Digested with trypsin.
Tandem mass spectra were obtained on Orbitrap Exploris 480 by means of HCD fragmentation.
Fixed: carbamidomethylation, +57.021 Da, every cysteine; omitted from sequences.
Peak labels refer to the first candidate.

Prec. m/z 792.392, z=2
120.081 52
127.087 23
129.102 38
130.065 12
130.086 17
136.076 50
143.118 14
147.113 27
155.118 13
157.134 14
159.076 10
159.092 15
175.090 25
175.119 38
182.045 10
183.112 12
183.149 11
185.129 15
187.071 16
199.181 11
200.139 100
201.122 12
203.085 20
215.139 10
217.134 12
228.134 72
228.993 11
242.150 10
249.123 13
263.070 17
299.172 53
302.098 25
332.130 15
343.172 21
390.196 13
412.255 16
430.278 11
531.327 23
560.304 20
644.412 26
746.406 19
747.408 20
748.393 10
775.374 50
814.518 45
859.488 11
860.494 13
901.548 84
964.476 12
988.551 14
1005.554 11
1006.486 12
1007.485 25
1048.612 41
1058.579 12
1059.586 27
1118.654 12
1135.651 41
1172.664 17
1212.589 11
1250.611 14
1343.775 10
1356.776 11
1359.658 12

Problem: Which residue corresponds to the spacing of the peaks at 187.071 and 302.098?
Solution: Gap 115.027: aspartate (D), residue mass 115.027.

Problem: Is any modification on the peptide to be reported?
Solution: Yes, it is modified: oxidation on M4.

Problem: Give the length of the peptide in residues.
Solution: It has 15 residues.

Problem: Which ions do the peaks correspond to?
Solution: 120.08 -> imm. F; 159.08 -> a2; 175.12 -> y1; 187.07 -> b2; 302.10 -> b3; 430.28 -> y4; 531.33 -> y5; 644.41 -> y6; 814.52 -> y8; 901.55 -> y9; 1048.61 -> y10; 1135.65 -> y11

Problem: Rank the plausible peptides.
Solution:
1) GEDM[Oxidation]SFSGLLTAALR, 99%
Probable co-eluting peptide: NIALLAQISVGINEK [z=2] - 147.11 -> y1; 228.13 -> b2; 299.17 -> b3; 390.20 -> y3; 412.26 -> b4; 560.30 -> y5; 746.41 -> y7; 859.49 -> y8; 1058.58 -> y10